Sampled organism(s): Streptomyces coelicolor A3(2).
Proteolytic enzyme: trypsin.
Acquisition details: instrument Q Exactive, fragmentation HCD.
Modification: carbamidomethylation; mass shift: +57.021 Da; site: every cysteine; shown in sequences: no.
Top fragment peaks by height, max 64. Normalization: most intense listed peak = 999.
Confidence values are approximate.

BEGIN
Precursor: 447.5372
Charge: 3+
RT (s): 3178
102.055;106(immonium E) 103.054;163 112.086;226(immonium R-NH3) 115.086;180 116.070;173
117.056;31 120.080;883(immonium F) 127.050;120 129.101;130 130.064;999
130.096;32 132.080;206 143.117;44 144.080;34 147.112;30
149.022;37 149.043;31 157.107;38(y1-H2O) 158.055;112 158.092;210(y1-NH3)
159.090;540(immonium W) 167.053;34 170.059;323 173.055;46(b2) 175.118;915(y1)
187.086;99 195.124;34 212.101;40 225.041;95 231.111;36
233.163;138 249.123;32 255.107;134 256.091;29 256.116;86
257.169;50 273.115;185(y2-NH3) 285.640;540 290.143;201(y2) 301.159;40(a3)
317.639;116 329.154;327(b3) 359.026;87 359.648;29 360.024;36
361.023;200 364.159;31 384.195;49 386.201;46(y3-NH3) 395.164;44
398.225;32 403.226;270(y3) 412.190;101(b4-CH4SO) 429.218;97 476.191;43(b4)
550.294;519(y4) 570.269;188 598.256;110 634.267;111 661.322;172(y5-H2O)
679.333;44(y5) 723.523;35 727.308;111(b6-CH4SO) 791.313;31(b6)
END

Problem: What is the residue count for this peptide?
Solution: It contains 10 residues.

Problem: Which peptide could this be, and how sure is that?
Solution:
  GDRM(+15.99)WEFLDR (prob. 0.99)

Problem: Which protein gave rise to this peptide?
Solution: Large ribosomal subunit protein uL5 (rplE, Q9L0C8), residues 98 to 107.

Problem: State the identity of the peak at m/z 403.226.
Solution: The ion observed at m/z 403.226 is y3. It represents the last 3 residues (LDR), charge 1+.

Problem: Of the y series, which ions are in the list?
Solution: y1, y2, y3, y4 and y5.

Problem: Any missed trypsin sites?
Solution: 1 (after R3).